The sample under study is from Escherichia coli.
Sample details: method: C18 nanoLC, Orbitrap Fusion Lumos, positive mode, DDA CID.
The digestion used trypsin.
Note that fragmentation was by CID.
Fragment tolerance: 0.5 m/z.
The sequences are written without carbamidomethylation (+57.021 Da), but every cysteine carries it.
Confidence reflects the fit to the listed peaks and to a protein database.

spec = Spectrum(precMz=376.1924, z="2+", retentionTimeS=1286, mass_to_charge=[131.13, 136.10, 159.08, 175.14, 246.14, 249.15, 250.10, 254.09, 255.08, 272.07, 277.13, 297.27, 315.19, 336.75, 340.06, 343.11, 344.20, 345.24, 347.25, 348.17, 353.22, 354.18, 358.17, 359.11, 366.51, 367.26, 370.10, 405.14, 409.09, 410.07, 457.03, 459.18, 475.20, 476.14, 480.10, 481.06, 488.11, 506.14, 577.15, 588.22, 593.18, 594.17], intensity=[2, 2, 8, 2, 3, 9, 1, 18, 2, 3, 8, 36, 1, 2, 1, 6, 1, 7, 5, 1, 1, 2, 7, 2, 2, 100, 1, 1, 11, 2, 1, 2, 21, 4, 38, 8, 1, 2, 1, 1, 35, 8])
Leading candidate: GTLAM[+31.9898]AR
Estimated confidence: good, 90%
Calculated monoisotopic mass: 750.3694 Da; Mass error: +1.1 ppm; Bonds covered: 4 of 6; Observed mass: 750.370 Da; Order not shown by the fragments: G1-T2, A6-R7
Peak annotations: a2 at 131.13 | b2 at 159.08 | y2 at 246.14 | b3-H2O at 254.09 | b3 at 272.07 | y5++ at 297.27 | b4 at 343.11 | prec-H2O++ at 367.26 | y3 at 409.09 | y3 13C at 410.07 | y4 at 480.10 | y4 13C at 481.06 | b5 at 506.14 | y5 at 593.18 | y5 13C at 594.17